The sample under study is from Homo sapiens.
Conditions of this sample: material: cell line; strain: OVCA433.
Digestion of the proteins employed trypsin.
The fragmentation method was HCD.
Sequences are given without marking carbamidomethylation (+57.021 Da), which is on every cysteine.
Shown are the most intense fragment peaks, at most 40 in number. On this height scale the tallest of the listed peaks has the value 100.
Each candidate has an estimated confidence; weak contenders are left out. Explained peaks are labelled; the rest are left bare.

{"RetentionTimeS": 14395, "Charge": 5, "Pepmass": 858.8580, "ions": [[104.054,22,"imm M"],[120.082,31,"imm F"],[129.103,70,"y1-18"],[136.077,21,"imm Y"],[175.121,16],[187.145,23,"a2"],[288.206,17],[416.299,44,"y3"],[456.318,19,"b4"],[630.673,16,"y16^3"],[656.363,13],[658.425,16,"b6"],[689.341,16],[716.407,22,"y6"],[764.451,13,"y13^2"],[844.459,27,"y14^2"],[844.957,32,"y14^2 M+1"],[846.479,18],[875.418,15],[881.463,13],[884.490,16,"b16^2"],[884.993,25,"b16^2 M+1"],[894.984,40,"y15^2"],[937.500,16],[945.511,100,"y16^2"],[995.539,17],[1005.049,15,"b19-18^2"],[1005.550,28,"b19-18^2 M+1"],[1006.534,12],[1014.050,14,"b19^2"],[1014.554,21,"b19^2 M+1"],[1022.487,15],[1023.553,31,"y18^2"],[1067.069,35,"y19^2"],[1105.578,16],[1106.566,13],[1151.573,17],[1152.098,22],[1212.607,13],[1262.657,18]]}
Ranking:
1. TLKLTTPTYGDLNHLVSATMSGVTTCLRFPGQLNADLRK | 0.90
PTMs: only the fixed ones | Elemental formula: C187H309N53O58S2 | Theoretical neutral mass: 4289.2300 Da | Error: +5.5 ppm | Matched intensity: 72% | Cleavages seen: 12 of 38 | Stretches of unproven order: T1-L4, P7-V16, S17-T19, G22-V23, L27-L33, N34-D36, L37-K39